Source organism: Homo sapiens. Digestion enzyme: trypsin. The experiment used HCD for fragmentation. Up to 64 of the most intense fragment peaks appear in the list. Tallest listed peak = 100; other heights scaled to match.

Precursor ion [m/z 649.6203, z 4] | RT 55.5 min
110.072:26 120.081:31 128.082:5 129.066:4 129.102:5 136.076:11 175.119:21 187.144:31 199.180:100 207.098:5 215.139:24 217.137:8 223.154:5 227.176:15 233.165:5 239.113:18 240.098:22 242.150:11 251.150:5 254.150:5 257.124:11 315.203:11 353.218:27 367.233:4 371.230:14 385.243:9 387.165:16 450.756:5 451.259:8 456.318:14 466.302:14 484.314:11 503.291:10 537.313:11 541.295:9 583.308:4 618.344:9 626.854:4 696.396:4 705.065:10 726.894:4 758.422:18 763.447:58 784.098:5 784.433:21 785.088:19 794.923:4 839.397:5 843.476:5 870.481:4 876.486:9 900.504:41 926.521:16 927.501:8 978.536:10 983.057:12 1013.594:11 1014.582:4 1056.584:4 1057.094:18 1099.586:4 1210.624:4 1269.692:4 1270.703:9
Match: LIQQFLTLRPDQQLHIFNTLR as its M+1 isotope (very likely)
Molecular formula: C119H192N34O31
Share of listed intensity explained: 56%
Backbone bonds with an ion: 10 of 20
Species: Homo sapiens
Observed mass: 2594.452 Da (M+1 peak)
Interpreted peaks:
175.119 y1
503.291 y4
763.447 y6
900.504 y7
450.756 y7 2+
1013.594 y8
1269.692 y10
926.521 y15 2+
983.057 y16 2+
1056.584 y17 2+
227.176 b2
626.854 y10-NH3 2+
199.180 a2
187.144 internal-LT-CO
215.139 internal-LT
223.154 internal-LH-CO
242.150 internal-IQ
251.150 internal-LH
257.124 internal-QQ
110.072 imm(H)
120.081 imm(F)
451.259 y7 2+ iso1
1057.094 y17 2+ iso1
1270.703 y10 iso1